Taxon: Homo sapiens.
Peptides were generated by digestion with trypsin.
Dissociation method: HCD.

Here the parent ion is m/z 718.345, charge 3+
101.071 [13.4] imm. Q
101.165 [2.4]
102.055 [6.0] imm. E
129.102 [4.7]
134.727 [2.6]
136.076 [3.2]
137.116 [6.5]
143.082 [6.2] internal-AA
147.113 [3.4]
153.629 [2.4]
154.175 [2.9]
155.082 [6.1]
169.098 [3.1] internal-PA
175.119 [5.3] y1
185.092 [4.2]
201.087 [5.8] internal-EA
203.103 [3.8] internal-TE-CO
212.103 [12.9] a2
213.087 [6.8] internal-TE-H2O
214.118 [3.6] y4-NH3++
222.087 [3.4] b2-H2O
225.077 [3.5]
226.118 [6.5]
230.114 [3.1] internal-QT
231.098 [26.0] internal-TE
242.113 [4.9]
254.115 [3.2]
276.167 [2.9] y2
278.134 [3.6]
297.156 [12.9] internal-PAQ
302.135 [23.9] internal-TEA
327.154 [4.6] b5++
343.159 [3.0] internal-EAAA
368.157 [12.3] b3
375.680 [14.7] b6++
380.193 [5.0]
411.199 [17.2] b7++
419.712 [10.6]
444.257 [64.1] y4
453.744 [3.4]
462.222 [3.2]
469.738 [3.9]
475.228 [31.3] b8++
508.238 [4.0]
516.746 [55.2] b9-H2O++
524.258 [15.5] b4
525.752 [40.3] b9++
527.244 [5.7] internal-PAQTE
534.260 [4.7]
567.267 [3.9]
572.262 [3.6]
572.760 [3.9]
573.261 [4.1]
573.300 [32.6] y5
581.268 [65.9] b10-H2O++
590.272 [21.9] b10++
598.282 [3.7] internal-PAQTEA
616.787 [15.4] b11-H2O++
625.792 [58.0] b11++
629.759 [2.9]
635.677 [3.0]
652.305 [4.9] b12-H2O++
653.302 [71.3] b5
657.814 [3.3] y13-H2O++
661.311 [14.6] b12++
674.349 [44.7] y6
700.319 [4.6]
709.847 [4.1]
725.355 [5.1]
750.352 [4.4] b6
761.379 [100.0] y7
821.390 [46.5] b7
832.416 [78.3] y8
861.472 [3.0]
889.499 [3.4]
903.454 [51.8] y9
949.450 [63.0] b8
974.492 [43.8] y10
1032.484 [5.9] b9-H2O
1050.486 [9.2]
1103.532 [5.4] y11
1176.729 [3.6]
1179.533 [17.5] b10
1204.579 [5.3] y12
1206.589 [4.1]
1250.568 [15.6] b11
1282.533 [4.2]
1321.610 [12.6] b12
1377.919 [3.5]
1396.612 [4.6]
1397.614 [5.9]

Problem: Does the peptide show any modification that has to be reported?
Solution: Yes, record cyclisation to pyroglutamate on the N-terminus.

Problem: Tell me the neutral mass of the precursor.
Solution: Taking the proton mass 1.00728 off the m/z and then multiplying by 3 gives 2152.013 Da.

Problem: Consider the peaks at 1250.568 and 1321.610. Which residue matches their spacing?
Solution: gap=71.042; residue=alanine (A); residue mass=71.037

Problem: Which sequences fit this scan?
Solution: (pyro)-QQQREPAQTEAAASTEPATR
Estimated confidence: 99%

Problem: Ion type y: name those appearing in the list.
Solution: y1, y2, y4, y5, y6, y7, y8, y9, y10, y11 and y12.

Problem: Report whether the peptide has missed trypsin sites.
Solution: The missed-cleavage count is 1, with no cut after R4.

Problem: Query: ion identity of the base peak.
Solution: m/z 761.379: y7, the last 7 residues (STEPATR), charge 1+.